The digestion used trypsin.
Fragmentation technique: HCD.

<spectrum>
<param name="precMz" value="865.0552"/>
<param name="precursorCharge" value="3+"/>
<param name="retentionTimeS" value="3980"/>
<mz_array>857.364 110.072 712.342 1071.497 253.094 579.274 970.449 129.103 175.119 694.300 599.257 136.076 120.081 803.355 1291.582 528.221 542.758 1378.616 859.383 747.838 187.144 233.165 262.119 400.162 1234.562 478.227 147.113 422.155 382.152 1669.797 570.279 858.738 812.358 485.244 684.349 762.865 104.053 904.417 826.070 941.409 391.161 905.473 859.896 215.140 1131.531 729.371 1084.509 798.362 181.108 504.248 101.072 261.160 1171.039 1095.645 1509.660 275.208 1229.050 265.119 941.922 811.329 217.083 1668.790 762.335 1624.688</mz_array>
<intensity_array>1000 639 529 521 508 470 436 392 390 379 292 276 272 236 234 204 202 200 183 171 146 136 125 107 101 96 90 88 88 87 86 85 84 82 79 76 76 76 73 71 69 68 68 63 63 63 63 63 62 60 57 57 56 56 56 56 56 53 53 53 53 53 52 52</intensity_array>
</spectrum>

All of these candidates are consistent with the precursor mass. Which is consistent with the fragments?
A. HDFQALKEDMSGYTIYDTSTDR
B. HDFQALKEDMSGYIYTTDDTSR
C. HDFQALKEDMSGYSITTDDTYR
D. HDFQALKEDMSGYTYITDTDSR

A
Matched b and y ion counts: 23 for A, 19 for B, 17 for C and 21 for D.

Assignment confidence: firm, 99%
Fragment ions:
| m/z | ion |
|---|---|
| 857.364 | y7 |
| 110.072 | Imm-H |
| 712.342 | b6 |
| 1071.497 | y9 |
| 253.094 | b2 |
| 579.274 | y5 |
| 970.449 | y8 |
| 175.119 | y1 |
| 694.300 | y6 |
| 599.257 | b5 |
| 136.076 | Imm-Y |
| 120.081 | Imm-F |
| 803.355 | b14-H2O++ |
| 1291.582 | y11 |
| 528.221 | b4 |
| 542.758 | b9++ |
| 1378.616 | y12 |
| 859.383 | p-NH3+++ |
| 187.144 | int. TI-CO |
| 400.162 | b3 |
| 1234.562 | y10 |
| 478.227 | y4 |
| 382.152 | b3-H2O |
| 812.358 | b14++ |
| 485.244 | b8++ |
| 684.349 | a6 |
| 104.053 | Imm-M |
| 941.409 | y16++ |
| 391.161 | int. DFQ |
| 859.896 | b15-H2O++ |
| 215.140 | int. TI |
| 1084.509 | b9 |
| 101.072 | Imm-Q |
| 1171.039 | y20++ |
| 1509.660 | y13 |
| 265.119 | int. YT |
| 941.922 | b16-NH3++ |
| 217.083 | int. DT |
| 1624.688 | y14 |